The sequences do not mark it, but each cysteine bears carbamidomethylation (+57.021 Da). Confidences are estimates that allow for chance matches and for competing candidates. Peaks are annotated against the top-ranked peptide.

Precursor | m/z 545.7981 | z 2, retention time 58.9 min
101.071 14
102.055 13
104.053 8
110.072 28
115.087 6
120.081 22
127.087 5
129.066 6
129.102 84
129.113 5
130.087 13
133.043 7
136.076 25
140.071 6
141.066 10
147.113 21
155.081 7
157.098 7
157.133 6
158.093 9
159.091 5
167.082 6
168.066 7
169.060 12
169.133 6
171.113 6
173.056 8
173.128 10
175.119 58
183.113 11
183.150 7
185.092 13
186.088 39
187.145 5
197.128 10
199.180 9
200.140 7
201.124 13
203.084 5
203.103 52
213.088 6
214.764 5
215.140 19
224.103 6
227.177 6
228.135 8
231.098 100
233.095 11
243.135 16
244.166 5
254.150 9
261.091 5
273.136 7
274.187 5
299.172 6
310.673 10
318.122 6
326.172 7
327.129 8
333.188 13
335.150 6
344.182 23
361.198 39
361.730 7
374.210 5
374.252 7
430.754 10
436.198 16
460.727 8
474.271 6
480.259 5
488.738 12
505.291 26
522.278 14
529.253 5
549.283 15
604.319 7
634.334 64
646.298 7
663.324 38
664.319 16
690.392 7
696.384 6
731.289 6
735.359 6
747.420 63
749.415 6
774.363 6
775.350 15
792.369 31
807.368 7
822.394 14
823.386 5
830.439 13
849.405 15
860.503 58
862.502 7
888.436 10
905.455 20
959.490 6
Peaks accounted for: {"b(2)": 231.098, "y(5)": 634.334, "y(6)": 747.420, "y(7)": 860.503, "y(1)": 175.119, "a(2)": 203.103, "y(4)": 505.291, "b(3)": 344.182, "immonium E": 102.055, "y(7)++": 430.754, "y(1)-NH3": 158.093, "immonium M": 104.053, "y(3)": 374.252, "b(3)-H2O": 326.172, "b(2)-H2O": 213.088, "y(6)++": 374.210, "immonium R": 129.113}
Candidate sequences:
* TELLEMAKR (prob. 99%)
Molecular formula: C46H83N13O15S; Theoretical neutral mass: 1089.5852 Da; Precursor mass error: -3.3 ppm; Explained intensity: 35%; Backbone bonds with an ion: 6 of 8; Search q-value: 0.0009; Residues the ladder does not order: T1-E2, A7-K8

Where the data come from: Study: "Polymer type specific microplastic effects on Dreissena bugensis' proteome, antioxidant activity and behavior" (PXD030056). The sample under study is from Dreissena rostriformis bugensis. Experimental condition: material: digestive gland. Digest: trypsin. Acquisition was done on Q Exactive HF-X.